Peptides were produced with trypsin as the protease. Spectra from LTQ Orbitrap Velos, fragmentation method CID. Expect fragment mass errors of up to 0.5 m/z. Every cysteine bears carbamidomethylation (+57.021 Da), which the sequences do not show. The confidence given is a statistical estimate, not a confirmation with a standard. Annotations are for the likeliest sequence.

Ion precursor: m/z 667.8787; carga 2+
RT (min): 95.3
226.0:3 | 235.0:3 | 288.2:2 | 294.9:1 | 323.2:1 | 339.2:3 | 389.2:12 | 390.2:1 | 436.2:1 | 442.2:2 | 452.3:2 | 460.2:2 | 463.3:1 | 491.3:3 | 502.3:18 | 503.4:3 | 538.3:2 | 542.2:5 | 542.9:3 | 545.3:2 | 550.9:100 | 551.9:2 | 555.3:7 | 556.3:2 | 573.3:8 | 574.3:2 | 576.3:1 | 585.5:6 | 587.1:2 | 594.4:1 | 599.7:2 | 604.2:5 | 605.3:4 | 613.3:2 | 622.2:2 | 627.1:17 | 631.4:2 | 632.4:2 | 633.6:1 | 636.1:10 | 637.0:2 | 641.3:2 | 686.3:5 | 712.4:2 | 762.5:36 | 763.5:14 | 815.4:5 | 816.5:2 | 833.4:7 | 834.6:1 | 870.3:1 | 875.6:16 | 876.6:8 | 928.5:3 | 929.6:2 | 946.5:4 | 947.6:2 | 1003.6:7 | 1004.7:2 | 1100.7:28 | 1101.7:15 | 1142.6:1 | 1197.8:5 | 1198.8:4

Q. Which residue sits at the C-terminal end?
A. Arginine, R.

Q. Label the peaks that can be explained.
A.
- 288.2: y2
- 389.2: y3
- 502.3: y4
- 762.5: y6
- 875.6: y7
- 1003.6: y8
- 1100.7: y9
- 550.9: y9^2
- 235.0: b2
- 460.2: b4
- 573.3: b5
- 686.3: b6
- 833.4: b7
- 946.5: b8
- 631.4: y5-18
- 632.4: y5-17
- 555.3: b5-18
- 815.4: b7-18
- 928.5: b8-18
- 1142.6: b10-18
- 545.3: a5
- 390.2: y3 13C
- 503.4: y4 13C
- 574.3: b5 13C
- 633.6: y5-17 13C
- 763.5: y6 13C
- 816.5: b7-18 13C
- 876.6: y7 13C
- 929.6: b8-18 13C
- 947.6: b8 13C
- 1004.7: y8 13C
- 1101.7: y9 13C

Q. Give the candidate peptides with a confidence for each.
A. M(+15.99)SPQILFLTLR (confidence 0.99)

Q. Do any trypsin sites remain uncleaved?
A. None were missed.